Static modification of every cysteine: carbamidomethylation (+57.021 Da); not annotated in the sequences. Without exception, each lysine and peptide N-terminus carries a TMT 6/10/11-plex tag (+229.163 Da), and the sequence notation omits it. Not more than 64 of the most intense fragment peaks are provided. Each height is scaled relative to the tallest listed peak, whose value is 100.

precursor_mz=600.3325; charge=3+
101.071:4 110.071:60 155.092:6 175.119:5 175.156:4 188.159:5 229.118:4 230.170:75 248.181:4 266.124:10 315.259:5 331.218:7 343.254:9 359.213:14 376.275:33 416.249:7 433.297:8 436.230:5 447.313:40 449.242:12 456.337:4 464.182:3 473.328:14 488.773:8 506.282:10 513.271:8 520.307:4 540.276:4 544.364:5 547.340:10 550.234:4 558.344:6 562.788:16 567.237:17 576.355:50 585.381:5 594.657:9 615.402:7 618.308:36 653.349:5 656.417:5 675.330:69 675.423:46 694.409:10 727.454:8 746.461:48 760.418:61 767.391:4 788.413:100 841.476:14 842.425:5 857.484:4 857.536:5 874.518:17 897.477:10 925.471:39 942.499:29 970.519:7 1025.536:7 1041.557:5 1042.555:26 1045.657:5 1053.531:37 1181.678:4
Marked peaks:
101.071,imm(Q)
110.071,imm(H)
229.118,internal VE
230.170,tag ion
266.124,internal HQ
376.275,y1
416.249,b1
436.230,internal GLHQ
447.313,y2
558.344,y3-18
562.788,b8(2+)
576.355,y3
594.657,precursor-17(3+)
618.308,b3
675.330,b4
675.423,y4
746.461,y5
760.418,a5
788.413,b5
874.518,y6
897.477,a6
925.471,b6
1025.536,a7
1053.531,b7
1181.678,y9
Match: WSDGLHQAVEAK - 99%
Modified residues: only the fixed ones
Chemical formula: C75[13C]8H129N19[15N]2O23
Mass error: -1.3 ppm
Intensity explained: 72%
Cleavages seen: 10 of 11
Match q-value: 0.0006
Order not fixed by the main ion series: S2-D3

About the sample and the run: The proteins underwent trypsin digestion. For these measurements the instrument was Orbitrap Fusion Lumos.